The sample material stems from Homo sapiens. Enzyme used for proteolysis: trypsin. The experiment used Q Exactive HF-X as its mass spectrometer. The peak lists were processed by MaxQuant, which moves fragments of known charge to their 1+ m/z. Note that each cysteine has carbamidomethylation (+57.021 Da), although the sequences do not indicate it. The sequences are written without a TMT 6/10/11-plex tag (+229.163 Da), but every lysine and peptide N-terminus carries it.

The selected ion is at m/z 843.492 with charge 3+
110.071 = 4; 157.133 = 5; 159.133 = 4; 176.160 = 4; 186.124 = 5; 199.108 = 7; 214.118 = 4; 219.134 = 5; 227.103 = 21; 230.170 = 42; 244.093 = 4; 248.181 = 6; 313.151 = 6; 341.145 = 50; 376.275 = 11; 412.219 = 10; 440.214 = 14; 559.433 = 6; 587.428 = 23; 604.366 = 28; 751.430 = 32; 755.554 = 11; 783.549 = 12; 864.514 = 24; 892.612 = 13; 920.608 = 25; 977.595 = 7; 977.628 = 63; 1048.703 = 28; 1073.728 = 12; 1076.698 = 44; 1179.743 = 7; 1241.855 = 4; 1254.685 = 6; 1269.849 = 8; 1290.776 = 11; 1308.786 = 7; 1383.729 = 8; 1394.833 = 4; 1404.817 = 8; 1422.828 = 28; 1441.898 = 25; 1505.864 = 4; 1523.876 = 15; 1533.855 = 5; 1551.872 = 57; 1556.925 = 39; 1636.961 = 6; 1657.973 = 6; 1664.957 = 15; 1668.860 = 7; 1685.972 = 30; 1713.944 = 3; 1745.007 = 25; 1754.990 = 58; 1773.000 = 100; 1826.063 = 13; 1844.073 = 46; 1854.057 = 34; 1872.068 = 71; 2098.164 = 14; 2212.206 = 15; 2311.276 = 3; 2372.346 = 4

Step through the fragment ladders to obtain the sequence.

The precursor at m/z 843.492 with charge 3+ has a neutral mass of 2527.454 Da.

y ions, from the C-terminus, starting at water plus a proton (19.018):
y1 376.275: +357.257 = K(+229.16)
y3 604.366: +228.091 = perhaps M + P, or N + N (order unknown)
y4 751.430: +147.064 = F
y5 864.514: +113.084 = L/I
y6 977.595: +113.081 = L/I
The whole peptide (MH+) lies 1550.87 above the last y ion, matching a gap of unknown composition

For the b series, read from the N-terminus and start from a proton (1.007):
b1 587.428: +586.421 = K(+229.16) with the terminal +229.16
b3 783.549: +196.121 = perhaps P + V (order unknown)
b4 920.608: +137.059 = H
b5 977.628: +57.020 = G
b6 1076.698: +99.070 = V
b8 1308.786: +232.088 = perhaps M + T (order unknown)
b9 1422.828: +114.042 = N
b10 1551.872: +129.044 = E
b11 1664.957: +113.085 = L/I

Partial sequence: K<gap 196.121>HGV<gap 232.088>NELLF<gap 228.091>K. Read L as L or I.

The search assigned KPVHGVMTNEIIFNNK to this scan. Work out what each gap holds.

The gap of 196.121 is PV, calculated 196.121.
The gap of 232.088 is MT, calculated 232.088.
The gap of 228.091 is NN, calculated 228.086.
The peptide's calculated mass is 2527.455 Da.

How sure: 99%
Fragment annotation:
  110.07 imm(H)
  230.17 intact tag
  376.28 y1
  559.43 a1
  587.43 b1
  604.37 y3
  751.43 y4
  755.55 a3
  783.55 b3
  864.51 y5
  892.61 a4
  920.61 b4
  977.60 y6
  977.63 b5
  1048.70 a6
  1076.70 b6
  1290.78 b8-H2O
  1308.79 b8
  1394.83 a9
  1404.82 b9-H2O
  1422.83 b9
  1523.88 a10
  1533.86 b10-H2O
  1551.87 b10
  1636.96 a11
  1664.96 b11